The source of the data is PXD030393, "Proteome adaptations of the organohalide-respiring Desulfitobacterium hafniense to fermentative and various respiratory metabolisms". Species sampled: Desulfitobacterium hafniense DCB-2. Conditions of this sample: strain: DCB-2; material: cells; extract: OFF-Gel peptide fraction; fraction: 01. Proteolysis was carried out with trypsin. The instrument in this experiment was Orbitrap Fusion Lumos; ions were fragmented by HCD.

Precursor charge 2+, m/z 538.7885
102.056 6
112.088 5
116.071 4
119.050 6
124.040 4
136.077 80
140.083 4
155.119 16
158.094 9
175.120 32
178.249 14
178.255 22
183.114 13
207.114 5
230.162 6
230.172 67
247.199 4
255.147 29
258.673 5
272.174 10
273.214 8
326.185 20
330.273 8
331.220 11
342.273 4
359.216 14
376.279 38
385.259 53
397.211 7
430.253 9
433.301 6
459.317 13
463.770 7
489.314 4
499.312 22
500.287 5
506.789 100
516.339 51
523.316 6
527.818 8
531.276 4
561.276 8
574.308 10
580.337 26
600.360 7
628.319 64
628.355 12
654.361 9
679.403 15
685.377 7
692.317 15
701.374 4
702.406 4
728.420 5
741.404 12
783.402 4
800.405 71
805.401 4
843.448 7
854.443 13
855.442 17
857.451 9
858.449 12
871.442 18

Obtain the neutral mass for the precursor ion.
1075.562 Da, from (m/z − 1.00728) × 2.

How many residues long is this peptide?
It contains 7 residues.

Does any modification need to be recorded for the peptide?
Yes, it bears a TMT 6/10/11-plex tag on the N-terminus and oxidation on M3.

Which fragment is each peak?
175.120 (y1), 272.174 (y2), 385.259 (y3), 500.287 (y4), 359.216 (b1), 430.253 (b2), 692.317 (b4), 805.401 (b5), 158.094 (y1-NH3), 255.147 (y2-NH3), 654.361 (y6-CH4SO), 628.319 (b4-CH4SO), 741.404 (b5-CH4SO), 331.220 (a1), 506.789 (p-CH4SO²⁺), 102.056 (imm. E), 112.088 (imm. R-NH3), 230.172 (whole tag)

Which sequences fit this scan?
[TMT6plex]-EAM[Oxidation]DLPR [high, 99%]

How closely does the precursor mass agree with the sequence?
Against the calculated m/z of 538.7840, the error is +8.3 ppm.